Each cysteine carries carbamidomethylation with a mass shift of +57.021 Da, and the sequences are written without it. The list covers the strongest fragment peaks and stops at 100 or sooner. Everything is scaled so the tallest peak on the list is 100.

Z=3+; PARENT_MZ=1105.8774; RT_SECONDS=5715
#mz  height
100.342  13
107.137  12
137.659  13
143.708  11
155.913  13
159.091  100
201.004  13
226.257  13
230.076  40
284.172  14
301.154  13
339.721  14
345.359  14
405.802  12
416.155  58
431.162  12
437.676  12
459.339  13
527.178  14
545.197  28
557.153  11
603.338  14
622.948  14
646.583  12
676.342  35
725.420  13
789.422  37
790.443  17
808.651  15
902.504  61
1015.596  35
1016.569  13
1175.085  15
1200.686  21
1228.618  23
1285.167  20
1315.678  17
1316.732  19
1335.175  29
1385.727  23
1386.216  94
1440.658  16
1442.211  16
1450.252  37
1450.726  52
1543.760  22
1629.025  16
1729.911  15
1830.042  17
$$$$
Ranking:
- NDWETTIEN(deam)FHVVETLADNAIIIYQTHK | 90%
Calculated mass: 3314.6095 Da | Mass error: +0.3 ppm | Cleavages seen: 13 of 27 | Source protein: Ceramide transfer protein (CERT1, Q9Y5P4) | Neutral mass: 3314.610 Da | Order taken from the database: N1-D2, E8-V13, E14-A17, N19-A20, Y24-T26, H27-K28
Fragment assignments:
  284.17 y2 +HK
  676.34 y5 +YQT
  789.42 y6 +I
  902.50 y7 +I
  1015.60 y8 +I
  1200.69 y10 +NA
  1315.68 y11 +D
  1729.91 y15
  1228.62 y21^2
  1285.17 y22^2 +I
  1386.22 y24^2 +TT
  1450.73 y25^2 +E
  1543.76 y26^2 +W
  230.08 b2 +ND
  416.16 b3 +W
  545.20 b4 +E
  1442.21 y25-17^2
  159.09 immonium W

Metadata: The specimen is from Homo sapiens. Peptides were produced with trypsin as the protease. Fragmentation: HCD.